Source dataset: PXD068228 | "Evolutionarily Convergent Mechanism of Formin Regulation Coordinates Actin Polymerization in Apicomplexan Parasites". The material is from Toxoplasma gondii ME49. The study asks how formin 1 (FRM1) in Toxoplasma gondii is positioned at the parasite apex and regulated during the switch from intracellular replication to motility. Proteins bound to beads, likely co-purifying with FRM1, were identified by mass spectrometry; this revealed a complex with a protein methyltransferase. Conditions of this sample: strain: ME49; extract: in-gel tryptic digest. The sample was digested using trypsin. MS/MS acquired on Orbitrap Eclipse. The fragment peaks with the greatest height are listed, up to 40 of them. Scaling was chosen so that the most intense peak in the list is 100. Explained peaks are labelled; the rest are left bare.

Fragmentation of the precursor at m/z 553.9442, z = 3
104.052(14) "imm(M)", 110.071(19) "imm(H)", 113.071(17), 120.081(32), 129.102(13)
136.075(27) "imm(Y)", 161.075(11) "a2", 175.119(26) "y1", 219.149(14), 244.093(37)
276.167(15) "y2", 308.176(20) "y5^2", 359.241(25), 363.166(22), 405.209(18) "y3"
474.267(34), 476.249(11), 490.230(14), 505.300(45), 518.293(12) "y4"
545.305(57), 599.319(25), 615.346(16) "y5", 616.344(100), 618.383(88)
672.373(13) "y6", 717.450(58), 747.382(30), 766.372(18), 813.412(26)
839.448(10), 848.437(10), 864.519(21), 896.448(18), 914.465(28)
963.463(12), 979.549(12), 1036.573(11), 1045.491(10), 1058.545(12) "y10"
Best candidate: GMYIHGLSEGPIETR [0.99]
Mods: none
Elemental formula: C72H114N20O23S
Mass error: +1.3 ppm
Share of listed intensity explained: 20%
Cleavages seen: 7 of 14
From protein: Uncharacterized protein (TGME49_285250, A0A125YR93)
Species: Toxoplasma gondii
Observed mass: 1658.811 Da
Looks chimeric with: KIQNDVDTMAADALR/3 at m/z 554.28, with y3 359.241, y4 474.267, y5 545.305, b5 599.319, y6 616.344, y7 747.382, b7 813.412, b9 1045.491